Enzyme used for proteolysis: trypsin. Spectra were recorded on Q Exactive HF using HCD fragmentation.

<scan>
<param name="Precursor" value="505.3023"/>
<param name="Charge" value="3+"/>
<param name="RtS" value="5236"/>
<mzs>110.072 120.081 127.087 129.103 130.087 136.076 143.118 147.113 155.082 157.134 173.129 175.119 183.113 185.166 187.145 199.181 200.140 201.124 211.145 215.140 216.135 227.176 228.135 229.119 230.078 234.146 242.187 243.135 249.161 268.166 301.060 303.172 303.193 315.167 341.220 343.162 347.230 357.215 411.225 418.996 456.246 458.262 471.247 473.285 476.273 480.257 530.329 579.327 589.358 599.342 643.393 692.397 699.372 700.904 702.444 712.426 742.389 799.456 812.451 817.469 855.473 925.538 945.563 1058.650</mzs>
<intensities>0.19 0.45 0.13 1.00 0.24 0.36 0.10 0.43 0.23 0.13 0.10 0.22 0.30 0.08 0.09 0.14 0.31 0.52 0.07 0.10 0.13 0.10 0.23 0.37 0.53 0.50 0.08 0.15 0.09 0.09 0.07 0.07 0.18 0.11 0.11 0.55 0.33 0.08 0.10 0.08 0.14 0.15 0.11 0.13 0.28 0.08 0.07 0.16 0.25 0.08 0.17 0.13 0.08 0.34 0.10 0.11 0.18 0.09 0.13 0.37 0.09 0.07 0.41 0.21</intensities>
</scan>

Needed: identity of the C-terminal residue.
K = lysine.

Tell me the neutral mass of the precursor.
The value is 1512.885 Da, the product of (m/z − 1.00728) and 3.

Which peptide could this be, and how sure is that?
LDNLIKDILELSK (99%)

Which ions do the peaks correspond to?
- 129.103: y1-H2O
- 130.087: y1-NH3
- 147.113: y1
- 199.181: internal LI-CO
- 200.140: internal NL-CO
- 201.124: a2
- 215.140: internal LE-CO
- 216.135: y2-H2O
- 227.176: internal LI
- 228.135: internal NL
- 229.119: b2
- 230.078: internal DN
- 234.146: y2
- 242.187: internal IK
- 243.135: internal LE
- 315.167: a3
- 341.220: internal NLI
- 343.162: b3
- 347.230: y3
- 357.215: internal IKD
- 456.246: b4
- 458.262: y4-H2O
- 471.247: internal DILE
- 473.285: y8^2
- 476.273: y4
- 589.358: y5
- 643.393: y11^2
- 692.397: y12-NH3^2
- 700.904: y12^2
- 702.444: y6
- 799.456: y7-H2O
- 812.451: b7
- 817.469: y7
- 925.538: b8
- 945.563: y8
- 1058.650: y9